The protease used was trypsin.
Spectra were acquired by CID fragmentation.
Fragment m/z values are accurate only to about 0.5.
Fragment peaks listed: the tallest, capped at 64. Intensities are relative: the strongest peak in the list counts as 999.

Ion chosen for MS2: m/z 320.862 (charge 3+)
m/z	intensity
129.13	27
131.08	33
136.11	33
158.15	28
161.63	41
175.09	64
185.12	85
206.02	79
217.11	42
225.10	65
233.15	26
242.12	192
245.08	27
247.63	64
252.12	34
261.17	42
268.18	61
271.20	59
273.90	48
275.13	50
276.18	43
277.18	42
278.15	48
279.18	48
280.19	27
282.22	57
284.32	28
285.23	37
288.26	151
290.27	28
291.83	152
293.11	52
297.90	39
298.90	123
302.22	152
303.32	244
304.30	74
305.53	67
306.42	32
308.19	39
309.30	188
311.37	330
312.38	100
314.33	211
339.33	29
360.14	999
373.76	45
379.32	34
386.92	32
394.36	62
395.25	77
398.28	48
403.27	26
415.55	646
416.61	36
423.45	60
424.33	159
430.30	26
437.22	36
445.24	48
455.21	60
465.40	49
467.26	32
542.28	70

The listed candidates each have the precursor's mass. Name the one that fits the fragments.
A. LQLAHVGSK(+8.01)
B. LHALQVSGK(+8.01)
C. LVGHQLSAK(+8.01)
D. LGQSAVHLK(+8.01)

The answer is A, LQLAHVGSK(+8.01). Matching b and y ions: 9 for A, 6 for B, 4 for C and 6 for D.

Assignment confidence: confident, 99%
Explained peaks:
242.12 y(2) or b(2)
360.14 y(7)^2+ or b(7)^2+
398.28 y(4)
424.33 y(8)^2+